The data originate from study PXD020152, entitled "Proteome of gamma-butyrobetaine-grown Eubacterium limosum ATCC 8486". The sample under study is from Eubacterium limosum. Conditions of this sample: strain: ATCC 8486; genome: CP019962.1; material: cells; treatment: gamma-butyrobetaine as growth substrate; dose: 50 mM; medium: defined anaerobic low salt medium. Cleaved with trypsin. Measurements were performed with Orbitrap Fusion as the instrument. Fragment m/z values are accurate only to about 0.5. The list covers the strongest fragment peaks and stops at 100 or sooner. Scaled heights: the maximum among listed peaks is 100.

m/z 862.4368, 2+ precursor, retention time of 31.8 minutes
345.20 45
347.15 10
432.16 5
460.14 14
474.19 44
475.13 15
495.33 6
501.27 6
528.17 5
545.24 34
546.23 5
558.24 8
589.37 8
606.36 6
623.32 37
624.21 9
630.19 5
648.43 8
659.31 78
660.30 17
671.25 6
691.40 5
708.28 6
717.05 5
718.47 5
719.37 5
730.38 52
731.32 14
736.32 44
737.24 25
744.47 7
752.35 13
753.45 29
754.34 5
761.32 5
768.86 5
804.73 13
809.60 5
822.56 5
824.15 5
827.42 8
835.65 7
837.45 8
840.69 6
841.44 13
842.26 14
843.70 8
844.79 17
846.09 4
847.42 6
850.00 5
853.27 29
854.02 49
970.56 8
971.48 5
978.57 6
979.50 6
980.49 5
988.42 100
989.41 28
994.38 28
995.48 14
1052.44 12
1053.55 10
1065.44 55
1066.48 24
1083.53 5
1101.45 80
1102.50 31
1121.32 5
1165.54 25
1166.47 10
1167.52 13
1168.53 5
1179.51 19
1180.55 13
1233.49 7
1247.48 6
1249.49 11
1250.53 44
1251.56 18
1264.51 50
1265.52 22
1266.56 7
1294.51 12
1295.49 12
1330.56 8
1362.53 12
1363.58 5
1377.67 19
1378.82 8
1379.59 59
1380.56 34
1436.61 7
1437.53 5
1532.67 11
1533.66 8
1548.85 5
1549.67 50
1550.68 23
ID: FAQLYIEEANAEGIR
Confidence: 99%
PTMs: none
Chemical formula: C77H118N20O25
Matched intensity: 77%
Cleavages seen: 12 of 14
Precursor neutral mass: 1722.859 Da
Stretches of unproven order: F1-A2
Assignments:
  345.20 y3
  347.15 b3
  432.16 a4
  460.14 b4
  474.19 y4
  475.13 y4 isotope
  528.17 y5-NH3
  545.24 y5
  546.23 y5 isotope
  606.36 b5-NH3
  623.32 b5
  624.21 b5 isotope
  659.31 y6
  660.30 y6 isotope
  708.28 a6
  718.47 b6-H2O
  719.37 b6-NH3
  730.38 y7
  731.32 y7 isotope
  736.32 b6
  737.24 b6 isotope
  753.45 y13(2+)
  841.44 y8-H2O
  842.26 y8-NH3
  847.42 b7-H2O
  853.27 prec-H2O(2+)
  988.42 y9
  989.41 y9 isotope
  994.38 b8
  995.48 b8 isotope
  1065.44 b9
  1066.48 b9 isotope
  1083.53 y10-H2O
  1101.45 y10
  1102.50 y10 isotope
  1179.51 b10
  1180.55 b10 isotope
  1233.49 b11-NH3
  1247.48 y11-NH3
  1250.53 b11
  1251.56 b11 isotope
  1264.51 y11
  1265.52 y11 isotope
  1362.53 b12-NH3
  1363.58 b12-NH3 isotope
  1377.67 y12
  1378.82 y12 isotope
  1379.59 b12
  1380.56 b12 isotope
  1436.61 b13
  1437.53 b13 isotope
  1532.67 b14-NH3
  1533.66 b14-NH3 isotope
  1549.67 b14
  1550.68 b14 isotope